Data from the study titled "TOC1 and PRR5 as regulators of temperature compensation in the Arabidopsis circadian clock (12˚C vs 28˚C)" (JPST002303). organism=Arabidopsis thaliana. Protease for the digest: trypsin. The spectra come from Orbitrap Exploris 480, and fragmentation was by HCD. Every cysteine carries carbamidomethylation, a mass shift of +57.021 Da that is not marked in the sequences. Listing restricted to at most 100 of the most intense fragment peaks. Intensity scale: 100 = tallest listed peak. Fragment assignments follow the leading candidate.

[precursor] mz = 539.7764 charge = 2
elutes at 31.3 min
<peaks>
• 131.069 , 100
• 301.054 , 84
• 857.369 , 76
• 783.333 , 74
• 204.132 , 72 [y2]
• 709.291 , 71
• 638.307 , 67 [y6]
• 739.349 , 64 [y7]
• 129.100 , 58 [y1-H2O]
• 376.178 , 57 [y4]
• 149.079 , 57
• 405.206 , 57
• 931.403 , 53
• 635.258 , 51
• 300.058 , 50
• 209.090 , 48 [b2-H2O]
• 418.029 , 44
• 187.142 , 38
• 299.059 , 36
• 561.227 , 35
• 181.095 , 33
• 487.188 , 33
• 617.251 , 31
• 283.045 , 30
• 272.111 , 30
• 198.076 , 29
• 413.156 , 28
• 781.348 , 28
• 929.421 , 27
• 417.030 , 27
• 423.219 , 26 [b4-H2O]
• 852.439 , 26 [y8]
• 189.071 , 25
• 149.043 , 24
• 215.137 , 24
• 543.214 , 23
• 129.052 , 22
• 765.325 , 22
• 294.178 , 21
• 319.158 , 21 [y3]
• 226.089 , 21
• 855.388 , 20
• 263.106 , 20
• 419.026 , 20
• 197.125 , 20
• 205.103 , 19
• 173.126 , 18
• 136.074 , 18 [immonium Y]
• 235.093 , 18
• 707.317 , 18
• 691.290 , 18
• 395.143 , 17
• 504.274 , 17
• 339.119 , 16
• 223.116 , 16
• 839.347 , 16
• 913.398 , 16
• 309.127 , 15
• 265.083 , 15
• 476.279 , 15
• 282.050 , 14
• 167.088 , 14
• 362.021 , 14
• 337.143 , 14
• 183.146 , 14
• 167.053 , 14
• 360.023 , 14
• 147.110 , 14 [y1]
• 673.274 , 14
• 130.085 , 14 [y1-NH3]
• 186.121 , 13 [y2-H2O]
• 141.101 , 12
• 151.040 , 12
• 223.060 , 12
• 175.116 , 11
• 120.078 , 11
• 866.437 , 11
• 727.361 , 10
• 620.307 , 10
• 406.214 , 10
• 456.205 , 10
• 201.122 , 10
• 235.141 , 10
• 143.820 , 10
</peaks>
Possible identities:
#1 EPLTVYGDGK, 99%
Modified residues: none
Calculated monoisotopic mass: 1077.5342 Da
Precursor mass error: +3.7 ppm
Bond coverage: 7 of 9